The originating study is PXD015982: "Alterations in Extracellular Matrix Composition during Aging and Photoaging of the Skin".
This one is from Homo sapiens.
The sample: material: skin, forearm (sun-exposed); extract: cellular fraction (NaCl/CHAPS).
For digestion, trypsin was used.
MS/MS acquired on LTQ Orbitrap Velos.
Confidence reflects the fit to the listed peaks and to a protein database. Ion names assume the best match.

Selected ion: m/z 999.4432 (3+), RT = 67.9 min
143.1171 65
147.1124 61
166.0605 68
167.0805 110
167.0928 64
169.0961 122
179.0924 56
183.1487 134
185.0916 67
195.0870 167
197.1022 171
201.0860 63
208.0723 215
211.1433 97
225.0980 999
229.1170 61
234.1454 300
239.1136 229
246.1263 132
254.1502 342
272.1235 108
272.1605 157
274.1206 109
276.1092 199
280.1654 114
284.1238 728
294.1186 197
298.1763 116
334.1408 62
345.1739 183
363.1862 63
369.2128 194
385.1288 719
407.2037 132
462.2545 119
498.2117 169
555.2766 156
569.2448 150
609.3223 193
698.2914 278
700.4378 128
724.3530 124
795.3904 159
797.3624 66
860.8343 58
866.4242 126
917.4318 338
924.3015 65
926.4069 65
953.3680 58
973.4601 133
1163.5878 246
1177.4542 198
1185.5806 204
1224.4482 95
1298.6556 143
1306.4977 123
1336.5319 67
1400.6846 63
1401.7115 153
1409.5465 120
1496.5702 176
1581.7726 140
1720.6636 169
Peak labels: 147.1124: y1 +K | 234.1454: y2 +S | 363.1862: y3 +E | 462.2545: y4 +V | 609.3223: y5 +F | 724.3530: y6 +D | 795.3904: y7 +A | 866.4242: y8 +A | 1163.5878: y11 +PSL | 225.0980: b2 +SH | 385.1288: b3 +C(+57.02) | 498.2117: b4 +I | 569.2448: b5 +A | 698.2914: b6 +E | 797.3624: b7 +V | 926.4069: b8 +E | 1177.4542: b10 +ND(+21.98) | 1306.4977: b11 +E | 1720.6636: b15 | 860.8343: b15++ | 345.1739: y3-H2O | 197.1022: a2 | 167.0805: int PS-H2O | 169.0961: int PA | 183.1487: int LP-CO | 185.0916: int PS | 201.0860: int AE | 211.1433: int LP | 229.1170: int EV | 246.1263: int C(+57.02)I-CO | 254.1502: int SLA-H2O | 272.1605: int SLA | 274.1206: int C(+57.02)I | 280.1654: int LPS-H2O | 284.1238: int PAD | 298.1763: int LPS | 334.1408: int ADF | 369.2128: int PSLA | 555.2766: int PSLAAD
Plausible peptides:
1. SHC(+57.02)IAEVENDEMPADLPSLAADFVESK and a sodium ion in place of a proton (+21.982 Da), position not fixed by the fragments - 90%
Protein match: Albumin (ALB, P02768)
Species: Homo sapiens